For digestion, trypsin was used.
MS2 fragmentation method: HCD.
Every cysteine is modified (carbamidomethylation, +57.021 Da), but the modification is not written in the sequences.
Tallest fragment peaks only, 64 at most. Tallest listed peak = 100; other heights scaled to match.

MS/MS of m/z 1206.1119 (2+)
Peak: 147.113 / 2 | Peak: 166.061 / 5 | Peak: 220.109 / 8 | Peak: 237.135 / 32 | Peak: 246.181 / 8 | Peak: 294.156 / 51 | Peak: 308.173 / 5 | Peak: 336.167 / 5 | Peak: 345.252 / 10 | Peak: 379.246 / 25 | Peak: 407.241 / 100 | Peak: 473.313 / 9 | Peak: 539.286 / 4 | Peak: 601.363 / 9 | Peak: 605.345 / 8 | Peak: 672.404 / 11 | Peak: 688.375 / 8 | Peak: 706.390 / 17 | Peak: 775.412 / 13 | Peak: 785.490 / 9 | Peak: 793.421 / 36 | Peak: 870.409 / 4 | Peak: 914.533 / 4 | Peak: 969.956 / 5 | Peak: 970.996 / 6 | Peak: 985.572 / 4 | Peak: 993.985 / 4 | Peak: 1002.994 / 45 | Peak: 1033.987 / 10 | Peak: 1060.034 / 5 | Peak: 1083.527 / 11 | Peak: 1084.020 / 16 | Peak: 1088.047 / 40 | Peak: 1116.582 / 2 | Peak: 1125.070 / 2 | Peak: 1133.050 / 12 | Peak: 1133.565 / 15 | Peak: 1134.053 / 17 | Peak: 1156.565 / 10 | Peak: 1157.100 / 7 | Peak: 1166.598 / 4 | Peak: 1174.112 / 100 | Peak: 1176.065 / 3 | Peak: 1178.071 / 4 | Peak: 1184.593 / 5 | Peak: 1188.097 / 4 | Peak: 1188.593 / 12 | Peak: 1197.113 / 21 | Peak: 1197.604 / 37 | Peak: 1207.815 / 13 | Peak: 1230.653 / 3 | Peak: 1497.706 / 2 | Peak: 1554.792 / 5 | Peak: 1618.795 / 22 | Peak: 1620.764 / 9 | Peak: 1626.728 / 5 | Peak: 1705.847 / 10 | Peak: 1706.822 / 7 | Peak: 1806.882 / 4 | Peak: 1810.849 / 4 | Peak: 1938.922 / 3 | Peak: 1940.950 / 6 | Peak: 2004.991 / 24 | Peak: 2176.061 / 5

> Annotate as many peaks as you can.
y1 at 147.113 | b2 at 237.135 | y2 at 246.181 | b3 at 294.156 | internal HGL at 308.173 | y3 at 345.252 | a4 at 379.246 | b4 at 407.241 | y4 at 473.313 | y5 at 601.363 | b6 at 605.345 | y6 at 672.404 | b7-H2O at 688.375 | b7 at 706.390 | b8-H2O at 775.412 | y7 at 785.490 | b8 at 793.421 | b17++ at 870.409 | y8 at 914.533 | b19++ at 969.956 | y19-CH4SO++ at 970.996 | y9 at 985.572 | y19-H2O++ at 993.985 | y19++ at 1002.994 | b20++ at 1033.987 | b21++ at 1083.527 | b21++ isotope at 1084.020 | y21++ at 1088.047 | b22++ at 1133.050 | y22++ at 1156.565 | prec-CH4SO++ at 1174.112 | prec-H2O++ at 1197.113 | prec-NH3++ at 1197.604 | y11 at 1230.653 | y15-CH4SO at 1554.792 | y15 at 1618.795 | b16 at 1626.728 | y17 at 1806.882 | b18 at 1810.849 | b19 at 1938.922 | y19 at 2004.991

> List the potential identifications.
VHGLPTTSPSGM(ox)NMAELAQQVVK
How sure: 0.90
Alternatives: VHGLPTTSPSGMNM(ox)AELAQQVVK, 0.05
Too few site-determining ions to place the modification firmly.

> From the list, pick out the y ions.
y1, y2, y3, y4, y5, y6, y7, y8, y9, y11, y15, y17, y19, y21 and y22.

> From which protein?
Transcription factor EB (TFEB, P19484), residues 325 to 347.